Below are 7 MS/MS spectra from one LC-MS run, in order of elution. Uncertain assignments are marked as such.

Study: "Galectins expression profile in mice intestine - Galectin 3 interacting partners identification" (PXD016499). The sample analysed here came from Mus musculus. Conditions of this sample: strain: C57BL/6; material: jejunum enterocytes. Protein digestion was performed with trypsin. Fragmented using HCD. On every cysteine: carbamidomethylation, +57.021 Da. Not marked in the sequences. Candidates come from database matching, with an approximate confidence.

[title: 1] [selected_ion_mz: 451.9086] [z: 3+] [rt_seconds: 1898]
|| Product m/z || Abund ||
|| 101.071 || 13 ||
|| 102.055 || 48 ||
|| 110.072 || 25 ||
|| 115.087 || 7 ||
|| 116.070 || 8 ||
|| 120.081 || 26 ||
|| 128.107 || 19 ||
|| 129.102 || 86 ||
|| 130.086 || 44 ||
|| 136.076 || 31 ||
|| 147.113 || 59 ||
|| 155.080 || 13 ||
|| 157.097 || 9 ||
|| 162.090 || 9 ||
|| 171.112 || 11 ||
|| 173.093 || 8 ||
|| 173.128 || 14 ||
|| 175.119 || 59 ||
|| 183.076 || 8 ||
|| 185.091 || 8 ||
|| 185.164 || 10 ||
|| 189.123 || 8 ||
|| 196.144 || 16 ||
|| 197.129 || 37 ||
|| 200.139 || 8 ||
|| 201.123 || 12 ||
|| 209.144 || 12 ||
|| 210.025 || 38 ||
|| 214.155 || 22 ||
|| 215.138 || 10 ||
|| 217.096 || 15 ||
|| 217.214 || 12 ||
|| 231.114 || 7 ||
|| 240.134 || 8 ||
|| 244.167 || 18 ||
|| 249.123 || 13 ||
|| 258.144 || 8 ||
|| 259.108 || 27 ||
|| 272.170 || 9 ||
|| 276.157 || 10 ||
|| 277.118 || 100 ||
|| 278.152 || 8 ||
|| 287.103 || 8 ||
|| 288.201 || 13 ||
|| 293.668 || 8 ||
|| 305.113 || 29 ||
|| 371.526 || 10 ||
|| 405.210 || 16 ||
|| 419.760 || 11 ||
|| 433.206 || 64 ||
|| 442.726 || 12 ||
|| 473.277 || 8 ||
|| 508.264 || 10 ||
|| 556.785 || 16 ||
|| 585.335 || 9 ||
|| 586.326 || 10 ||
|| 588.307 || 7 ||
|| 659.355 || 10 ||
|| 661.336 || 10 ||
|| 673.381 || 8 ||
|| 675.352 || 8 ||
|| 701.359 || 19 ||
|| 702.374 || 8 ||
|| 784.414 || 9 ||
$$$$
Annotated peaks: y_1 at 147.113 | y_2 at 276.157 | y_5 at 586.326 | y_5++ at 293.668 | y_6 at 701.359 | y_10++ at 508.264 | y_11++ at 556.785 | y_11+++ at 371.526 | y_1-H2O at 129.102 | y_1-NH3 at 130.086 | y_2-H2O at 258.144 | a_1 at 101.071 | a_2 at 214.155 | E immonium at 102.055
Peptide: QLPSGGLN(+0.98)GRPEK
Match probability: 98%
Modified residues: deamidation on N8 | Bonds covered: 6 of 12 | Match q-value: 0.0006 | Precursor neutral mass: 1352.704 Da | Stretches of unproven order: Q1-L2, S4-L7, G9-P11

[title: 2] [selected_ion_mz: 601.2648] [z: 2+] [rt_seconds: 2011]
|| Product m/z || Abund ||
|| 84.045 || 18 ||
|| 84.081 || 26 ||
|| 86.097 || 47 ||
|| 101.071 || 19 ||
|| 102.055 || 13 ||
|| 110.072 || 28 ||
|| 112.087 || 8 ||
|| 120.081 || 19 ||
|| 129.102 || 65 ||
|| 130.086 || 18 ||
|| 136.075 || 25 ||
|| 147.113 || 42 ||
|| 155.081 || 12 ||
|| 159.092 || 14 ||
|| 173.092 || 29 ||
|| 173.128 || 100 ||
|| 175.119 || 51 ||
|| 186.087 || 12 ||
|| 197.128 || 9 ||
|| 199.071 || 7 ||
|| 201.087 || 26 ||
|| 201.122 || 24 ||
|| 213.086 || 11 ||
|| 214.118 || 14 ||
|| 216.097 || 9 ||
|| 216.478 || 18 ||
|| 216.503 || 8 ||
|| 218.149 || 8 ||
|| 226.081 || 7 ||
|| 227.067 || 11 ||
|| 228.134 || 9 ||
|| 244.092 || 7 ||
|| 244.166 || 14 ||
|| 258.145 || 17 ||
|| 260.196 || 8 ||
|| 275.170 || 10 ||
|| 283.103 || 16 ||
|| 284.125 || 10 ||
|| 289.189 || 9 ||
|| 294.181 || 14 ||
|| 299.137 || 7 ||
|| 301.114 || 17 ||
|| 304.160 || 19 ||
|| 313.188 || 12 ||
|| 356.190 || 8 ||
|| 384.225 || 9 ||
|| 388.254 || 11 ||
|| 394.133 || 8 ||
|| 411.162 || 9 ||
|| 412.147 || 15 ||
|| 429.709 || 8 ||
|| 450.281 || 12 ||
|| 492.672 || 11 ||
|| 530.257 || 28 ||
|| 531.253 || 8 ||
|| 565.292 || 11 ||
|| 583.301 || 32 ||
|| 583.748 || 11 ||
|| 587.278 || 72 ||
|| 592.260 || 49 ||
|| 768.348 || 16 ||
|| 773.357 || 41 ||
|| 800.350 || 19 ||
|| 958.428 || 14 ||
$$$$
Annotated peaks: y_1 at 175.119 | y_2 at 304.160 | y_4 at 530.257 | y_5 at 587.278 | y_6 at 773.357 | y_8 at 958.428 | b_2 at 244.092 | b_3 at 301.114 | b_2-H2O at 226.081 | b_2-NH3 at 227.067 | b_3-H2O at 283.103 | b_4-H2O at 411.162 | b_4-NH3 at 412.147 | a_1 at 101.071 | a_2 at 216.097 | prec-H2O++ at 592.260 | int(GPE) at 284.125 | E-H2O immonium at 84.045 | E immonium at 102.055 | R-NH3 immonium at 112.087 | W immonium at 159.092
Peptide: QN(+0.98)GQWGPEER
Match probability: 95%
Modified residues: deamidation on N2 | Bonds covered: 7 of 9 | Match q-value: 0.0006 | Species: Mus musculus | Precursor neutral mass: 1200.515 Da | Stretches of unproven order: Q1-N2, P7-E8

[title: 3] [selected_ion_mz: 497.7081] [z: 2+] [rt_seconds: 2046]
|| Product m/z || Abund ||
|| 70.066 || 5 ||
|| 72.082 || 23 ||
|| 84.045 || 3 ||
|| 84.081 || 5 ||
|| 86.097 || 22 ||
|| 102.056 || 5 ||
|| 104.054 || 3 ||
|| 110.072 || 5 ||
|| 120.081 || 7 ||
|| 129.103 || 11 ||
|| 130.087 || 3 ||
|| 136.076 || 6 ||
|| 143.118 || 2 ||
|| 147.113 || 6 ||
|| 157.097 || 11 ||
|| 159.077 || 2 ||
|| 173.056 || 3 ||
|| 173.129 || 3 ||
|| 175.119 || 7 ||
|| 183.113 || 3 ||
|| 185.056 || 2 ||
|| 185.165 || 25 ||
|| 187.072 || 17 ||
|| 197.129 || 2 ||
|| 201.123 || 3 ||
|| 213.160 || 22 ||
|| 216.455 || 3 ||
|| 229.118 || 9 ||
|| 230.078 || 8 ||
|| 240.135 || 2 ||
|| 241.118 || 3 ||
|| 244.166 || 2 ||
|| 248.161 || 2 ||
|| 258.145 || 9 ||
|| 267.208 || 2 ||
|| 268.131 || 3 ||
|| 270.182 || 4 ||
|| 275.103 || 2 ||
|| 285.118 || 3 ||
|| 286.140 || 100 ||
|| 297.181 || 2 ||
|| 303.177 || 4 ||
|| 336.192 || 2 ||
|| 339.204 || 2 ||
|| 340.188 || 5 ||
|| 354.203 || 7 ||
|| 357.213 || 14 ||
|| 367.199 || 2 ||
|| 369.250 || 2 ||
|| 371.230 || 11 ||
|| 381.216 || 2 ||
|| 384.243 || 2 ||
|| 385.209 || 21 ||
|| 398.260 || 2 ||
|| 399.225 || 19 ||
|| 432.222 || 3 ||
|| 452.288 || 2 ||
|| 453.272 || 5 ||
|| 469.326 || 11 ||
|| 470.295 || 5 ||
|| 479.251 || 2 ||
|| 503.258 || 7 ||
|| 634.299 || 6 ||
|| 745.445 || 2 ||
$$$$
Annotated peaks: y_1 at 175.119 | y_3 at 303.177 | y_4 at 432.222 | y_5 at 503.258 | y_6 at 634.299 | b_2 at 173.056 | b_3 at 230.078 | E-H2O immonium at 84.045 | E immonium at 102.056 | M immonium at 104.054
Peptide: N(+0.98)GGMMAEGAR
Match probability: 90%
Modified residues: deamidation on N1 | Bonds covered: 7 of 9 | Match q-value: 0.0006 | Species: Mus musculus | Precursor neutral mass: 993.402 Da | Stretches of unproven order: N1-G2, G8-A9

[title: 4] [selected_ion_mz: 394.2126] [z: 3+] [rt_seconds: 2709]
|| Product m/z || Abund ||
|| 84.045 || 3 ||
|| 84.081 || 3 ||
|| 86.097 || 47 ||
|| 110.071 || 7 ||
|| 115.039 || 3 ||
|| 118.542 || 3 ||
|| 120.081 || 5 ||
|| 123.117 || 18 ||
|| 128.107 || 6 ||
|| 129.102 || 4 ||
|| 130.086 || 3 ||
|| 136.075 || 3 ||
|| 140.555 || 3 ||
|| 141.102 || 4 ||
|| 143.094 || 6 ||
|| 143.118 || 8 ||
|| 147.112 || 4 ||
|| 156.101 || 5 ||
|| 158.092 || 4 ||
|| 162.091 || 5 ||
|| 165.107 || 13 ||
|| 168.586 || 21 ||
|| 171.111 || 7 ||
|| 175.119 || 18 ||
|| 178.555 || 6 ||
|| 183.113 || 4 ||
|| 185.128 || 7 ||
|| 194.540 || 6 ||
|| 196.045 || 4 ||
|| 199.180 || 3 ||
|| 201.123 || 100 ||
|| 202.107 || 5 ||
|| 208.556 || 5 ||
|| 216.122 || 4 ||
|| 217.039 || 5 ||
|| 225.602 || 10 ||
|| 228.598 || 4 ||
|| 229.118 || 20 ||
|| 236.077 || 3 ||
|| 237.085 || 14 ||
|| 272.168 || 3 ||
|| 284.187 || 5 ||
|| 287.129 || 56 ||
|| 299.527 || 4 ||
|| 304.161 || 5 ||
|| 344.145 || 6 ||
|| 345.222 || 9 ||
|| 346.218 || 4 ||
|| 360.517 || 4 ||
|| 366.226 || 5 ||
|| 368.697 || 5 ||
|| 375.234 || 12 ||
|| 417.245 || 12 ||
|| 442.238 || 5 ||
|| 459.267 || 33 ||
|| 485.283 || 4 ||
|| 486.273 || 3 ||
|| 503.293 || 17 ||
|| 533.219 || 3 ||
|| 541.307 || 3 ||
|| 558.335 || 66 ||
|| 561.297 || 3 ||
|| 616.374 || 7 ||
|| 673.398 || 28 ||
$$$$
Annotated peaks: nothing assigned
Peptide: not identified
Precursor neutral mass: 1179.616 Da

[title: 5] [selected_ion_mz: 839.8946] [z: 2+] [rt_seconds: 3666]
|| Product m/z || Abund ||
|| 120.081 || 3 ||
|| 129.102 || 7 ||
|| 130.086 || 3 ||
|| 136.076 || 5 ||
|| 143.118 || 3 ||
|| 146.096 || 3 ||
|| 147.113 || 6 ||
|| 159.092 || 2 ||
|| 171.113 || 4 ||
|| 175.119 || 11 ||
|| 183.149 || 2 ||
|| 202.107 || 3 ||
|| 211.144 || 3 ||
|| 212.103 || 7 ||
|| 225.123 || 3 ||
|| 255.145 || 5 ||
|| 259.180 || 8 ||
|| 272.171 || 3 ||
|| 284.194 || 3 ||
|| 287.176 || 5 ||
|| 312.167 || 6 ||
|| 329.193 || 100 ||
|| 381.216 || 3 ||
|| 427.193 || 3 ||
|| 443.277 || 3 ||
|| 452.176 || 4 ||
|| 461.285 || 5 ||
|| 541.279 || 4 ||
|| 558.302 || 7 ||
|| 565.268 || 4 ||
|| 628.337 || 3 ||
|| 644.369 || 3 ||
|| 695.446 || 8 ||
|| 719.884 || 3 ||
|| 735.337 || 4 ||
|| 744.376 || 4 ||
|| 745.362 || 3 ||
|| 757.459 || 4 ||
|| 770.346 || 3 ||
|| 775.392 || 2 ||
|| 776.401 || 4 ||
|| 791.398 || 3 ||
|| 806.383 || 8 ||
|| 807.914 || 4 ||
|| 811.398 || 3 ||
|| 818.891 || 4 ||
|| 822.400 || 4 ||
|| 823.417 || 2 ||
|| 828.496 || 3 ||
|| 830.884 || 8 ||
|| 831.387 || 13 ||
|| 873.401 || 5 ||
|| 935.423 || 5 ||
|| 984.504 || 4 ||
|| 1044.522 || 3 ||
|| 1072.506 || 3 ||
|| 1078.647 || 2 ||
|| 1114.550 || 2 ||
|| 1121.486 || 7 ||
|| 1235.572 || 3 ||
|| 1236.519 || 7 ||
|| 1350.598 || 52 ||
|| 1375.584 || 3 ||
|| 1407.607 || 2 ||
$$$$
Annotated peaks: y_1 at 175.119 | y_2 at 272.171 | y_3 at 329.193 | y_7 at 735.337 | y_8 at 806.383 | y_9 at 935.423 | y_11 at 1121.486 | y_12 at 1236.519 | y_14++ at 770.346 | b_2 at 287.176 | b_3 at 443.277 | b_4 at 558.302 | b_6 at 744.376 | b_7 at 873.401 | b_10 at 1072.506 | b_11 at 1235.572 | b_12 at 1350.598 | b_13 at 1407.607 | y_2-NH3 at 255.145 | y_3-NH3 at 312.167 | y_4-NH3 at 427.193 | y_13-NH3 at 1375.584 | b_4-NH3 at 541.279 | a_2 at 259.180 | prec-H2O++ at 830.884 | prec-NH3++ at 831.387 | F immonium at 120.081 | Y immonium at 136.076
Peptide: (+26.02)-IFRDGEEAGAYDGPR
Match probability: 85%
Modified residues: an acetaldehyde adduct on the N-terminus | Bonds covered: 12 of 14 | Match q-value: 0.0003 | Species: Mus musculus | Precursor neutral mass: 1677.775 Da | Stretches of unproven order: G5-E6, G9-A10

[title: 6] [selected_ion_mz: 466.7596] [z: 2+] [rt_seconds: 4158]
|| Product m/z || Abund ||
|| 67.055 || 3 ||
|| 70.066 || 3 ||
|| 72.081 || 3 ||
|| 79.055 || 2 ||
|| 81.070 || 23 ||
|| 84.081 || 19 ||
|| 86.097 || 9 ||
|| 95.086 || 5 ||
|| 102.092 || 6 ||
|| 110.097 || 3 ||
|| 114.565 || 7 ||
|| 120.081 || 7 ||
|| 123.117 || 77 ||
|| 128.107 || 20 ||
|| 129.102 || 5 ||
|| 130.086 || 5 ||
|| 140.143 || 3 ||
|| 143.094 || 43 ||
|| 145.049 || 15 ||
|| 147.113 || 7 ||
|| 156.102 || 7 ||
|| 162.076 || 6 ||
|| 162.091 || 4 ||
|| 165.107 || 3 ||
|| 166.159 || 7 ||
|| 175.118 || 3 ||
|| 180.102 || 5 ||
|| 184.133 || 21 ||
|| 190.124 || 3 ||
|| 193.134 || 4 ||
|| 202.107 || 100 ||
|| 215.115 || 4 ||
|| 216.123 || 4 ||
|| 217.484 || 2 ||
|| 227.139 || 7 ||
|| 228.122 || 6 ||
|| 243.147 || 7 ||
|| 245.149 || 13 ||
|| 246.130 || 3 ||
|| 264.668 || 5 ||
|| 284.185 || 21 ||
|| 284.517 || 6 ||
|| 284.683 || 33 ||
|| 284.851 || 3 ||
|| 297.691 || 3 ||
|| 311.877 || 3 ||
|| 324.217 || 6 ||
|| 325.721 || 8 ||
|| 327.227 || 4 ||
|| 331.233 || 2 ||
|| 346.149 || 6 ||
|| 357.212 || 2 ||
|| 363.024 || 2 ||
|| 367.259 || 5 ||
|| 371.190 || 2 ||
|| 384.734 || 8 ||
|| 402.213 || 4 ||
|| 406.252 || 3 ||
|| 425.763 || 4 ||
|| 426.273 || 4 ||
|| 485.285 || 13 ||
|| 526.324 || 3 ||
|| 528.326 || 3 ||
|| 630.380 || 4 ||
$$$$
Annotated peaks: y_1 at 147.113 | y_3 at 331.233 | y_6 at 630.380 | b_1 at 156.102 | y_1-H2O at 129.102 | y_1-NH3 at 130.086 | a_1 at 128.107 | K-NH3 immonium at 84.081 | L/I immonium at 86.097
Peptide: (+42.01)-LM(+15.99)GLEALK
Match probability: 30%
Precursor neutral mass: 931.505 Da

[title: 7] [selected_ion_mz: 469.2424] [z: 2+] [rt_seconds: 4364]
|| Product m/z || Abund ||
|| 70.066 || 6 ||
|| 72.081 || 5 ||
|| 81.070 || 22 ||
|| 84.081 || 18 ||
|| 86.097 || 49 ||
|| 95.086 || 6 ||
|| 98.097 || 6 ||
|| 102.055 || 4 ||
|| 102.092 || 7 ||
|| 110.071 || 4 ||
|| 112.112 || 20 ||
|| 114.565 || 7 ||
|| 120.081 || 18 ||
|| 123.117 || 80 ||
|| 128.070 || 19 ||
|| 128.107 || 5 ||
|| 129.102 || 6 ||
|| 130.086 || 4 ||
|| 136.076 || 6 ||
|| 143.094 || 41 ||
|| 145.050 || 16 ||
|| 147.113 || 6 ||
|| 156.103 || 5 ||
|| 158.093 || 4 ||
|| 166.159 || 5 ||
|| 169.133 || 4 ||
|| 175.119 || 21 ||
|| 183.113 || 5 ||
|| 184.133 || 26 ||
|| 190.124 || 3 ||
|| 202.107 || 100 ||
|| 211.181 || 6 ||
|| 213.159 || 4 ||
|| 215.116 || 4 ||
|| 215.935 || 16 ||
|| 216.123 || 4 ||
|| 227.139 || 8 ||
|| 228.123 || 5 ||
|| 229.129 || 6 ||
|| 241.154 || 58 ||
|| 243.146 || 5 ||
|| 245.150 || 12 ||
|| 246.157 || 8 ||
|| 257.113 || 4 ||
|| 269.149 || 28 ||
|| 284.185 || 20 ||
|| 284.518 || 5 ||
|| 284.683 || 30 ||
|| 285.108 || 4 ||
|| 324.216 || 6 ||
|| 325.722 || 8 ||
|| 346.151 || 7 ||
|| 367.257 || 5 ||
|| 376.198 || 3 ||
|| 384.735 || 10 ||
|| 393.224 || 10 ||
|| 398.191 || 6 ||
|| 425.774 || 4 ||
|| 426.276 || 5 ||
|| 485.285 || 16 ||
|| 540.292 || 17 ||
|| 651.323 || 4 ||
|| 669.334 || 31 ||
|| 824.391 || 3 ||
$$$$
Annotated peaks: y_1 at 175.119 | y_2 at 246.157 | y_3 at 393.224 | y_4 at 540.292 | y_5 at 669.334 | b_2 at 269.149 | b_3 at 398.191 | y_1-NH3 at 158.093 | y_2-NH3 at 229.129 | y_3-NH3 at 376.198 | y_5-H2O at 651.323 | a_1 at 112.112 | a_2 at 241.154 | L/I immonium at 86.097 | E immonium at 102.055 | F immonium at 120.081
Peptide: (+26.02)-LEEFFAR
Match probability: 80%
Precursor neutral mass: 936.470 Da